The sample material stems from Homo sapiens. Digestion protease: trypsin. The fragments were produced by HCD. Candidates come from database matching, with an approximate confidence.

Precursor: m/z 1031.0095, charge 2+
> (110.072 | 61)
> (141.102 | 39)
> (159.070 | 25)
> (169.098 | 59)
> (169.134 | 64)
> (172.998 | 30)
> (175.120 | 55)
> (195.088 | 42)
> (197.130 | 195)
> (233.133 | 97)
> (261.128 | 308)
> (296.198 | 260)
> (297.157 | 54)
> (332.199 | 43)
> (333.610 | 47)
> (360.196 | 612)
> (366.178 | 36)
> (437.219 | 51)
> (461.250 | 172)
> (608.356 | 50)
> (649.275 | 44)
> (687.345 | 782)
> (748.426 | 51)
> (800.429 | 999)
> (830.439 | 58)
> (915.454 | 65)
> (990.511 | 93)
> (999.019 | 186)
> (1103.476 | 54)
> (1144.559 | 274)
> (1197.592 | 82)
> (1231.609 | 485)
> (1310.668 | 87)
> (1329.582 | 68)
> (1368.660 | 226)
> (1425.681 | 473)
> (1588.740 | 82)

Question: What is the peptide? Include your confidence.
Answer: M(ox)LVLYGHSTQDLPETNAR
Estimated probability: 95%

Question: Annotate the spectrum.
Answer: y7+ = 800.429, y6+ = 687.345, b3+ = 360.196, y11+ = 1231.609, y13+ = 1425.681, b2+ = 261.128, y10+ = 1144.559, b3-CH4SO+ = 296.198, y12+ = 1368.660, b2-CH4SO+ = 197.130, precursor-CH4SO++ = 999.019, y4+ = 461.250, a2+ = 233.133, b11-CH4SO+ = 1197.592, y14+ = 1588.740, y8+ = 915.454, imm. H = 110.072, b7+ = 830.439, y1+ = 175.120, a3+ = 332.199, internal GH = 195.088

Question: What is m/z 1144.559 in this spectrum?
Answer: m/z 1144.559 is assigned as y10+, that is, the last 10 residues (TQDLPETNAR), charge 1+.

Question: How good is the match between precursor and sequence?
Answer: The error is +2.3 ppm relative to the theoretical m/z of 1031.0071.

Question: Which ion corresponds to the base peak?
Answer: That peak, m/z 800.429, is y7+: the last 7 residues (LPETNAR), charge 1+.